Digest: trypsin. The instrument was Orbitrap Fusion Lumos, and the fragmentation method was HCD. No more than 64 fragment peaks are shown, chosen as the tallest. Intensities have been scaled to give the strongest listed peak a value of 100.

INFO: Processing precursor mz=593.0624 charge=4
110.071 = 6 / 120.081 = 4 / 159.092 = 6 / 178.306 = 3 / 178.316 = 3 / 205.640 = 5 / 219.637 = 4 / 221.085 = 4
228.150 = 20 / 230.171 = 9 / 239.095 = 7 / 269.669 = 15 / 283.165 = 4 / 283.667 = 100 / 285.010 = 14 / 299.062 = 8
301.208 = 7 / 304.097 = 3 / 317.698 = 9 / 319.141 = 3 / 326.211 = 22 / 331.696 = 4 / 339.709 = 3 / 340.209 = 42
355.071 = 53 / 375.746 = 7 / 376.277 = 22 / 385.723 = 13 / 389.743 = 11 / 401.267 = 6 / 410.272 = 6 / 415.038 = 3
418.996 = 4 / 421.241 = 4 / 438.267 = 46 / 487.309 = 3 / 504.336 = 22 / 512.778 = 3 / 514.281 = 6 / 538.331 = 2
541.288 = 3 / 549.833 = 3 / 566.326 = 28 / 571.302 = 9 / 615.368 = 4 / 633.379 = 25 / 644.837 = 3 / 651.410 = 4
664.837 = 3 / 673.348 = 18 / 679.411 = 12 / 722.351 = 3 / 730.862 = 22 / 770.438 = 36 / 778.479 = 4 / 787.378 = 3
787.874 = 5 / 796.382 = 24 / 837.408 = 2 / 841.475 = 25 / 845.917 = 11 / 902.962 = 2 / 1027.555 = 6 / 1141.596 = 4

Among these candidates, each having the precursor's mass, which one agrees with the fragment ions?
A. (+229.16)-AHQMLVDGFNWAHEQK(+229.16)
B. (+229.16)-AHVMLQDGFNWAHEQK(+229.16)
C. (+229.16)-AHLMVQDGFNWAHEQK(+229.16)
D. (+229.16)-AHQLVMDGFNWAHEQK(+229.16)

(+229.16)-AHQLVMDGFNWAHEQK(+229.16) (D).

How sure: confident, 99%
Fragment assignments: 110.071 is imm. H, 120.081 is imm. F, 159.092 is imm. W, 219.637 is b2++, 230.171 is whole tag, 283.667 is b3++, 301.208 is b1, 304.097 is MDG internal, 319.141 is GFN internal, 331.696 is b4-NH3++, 340.209 is b4++, 376.277 is y1, 385.723 is y4++, 389.743 is b5++, 410.272 is a2, 421.241 is y5++, 438.267 is b2, 487.309 is y2-NH3, 504.336 is y2, 512.778 is b7++, 514.281 is y6++, 538.331 is a3, 541.288 is b8++, 566.326 is b3, 571.302 is y7++, 615.368 is y3-H2O, 633.379 is y3, 644.837 is y8++, 664.837 is y9-NH3++, 673.348 is y9++, 679.411 is b4, 722.351 is y10-NH3++, 730.862 is y10++, 770.438 is y4, 778.479 is b5, 787.378 is y11-H2O++, 787.874 is y11-NH3++, 796.382 is y11++, 837.408 is y12-NH3++, 841.475 is y5, 845.917 is y12++, 1027.555 is y6, 1141.596 is y7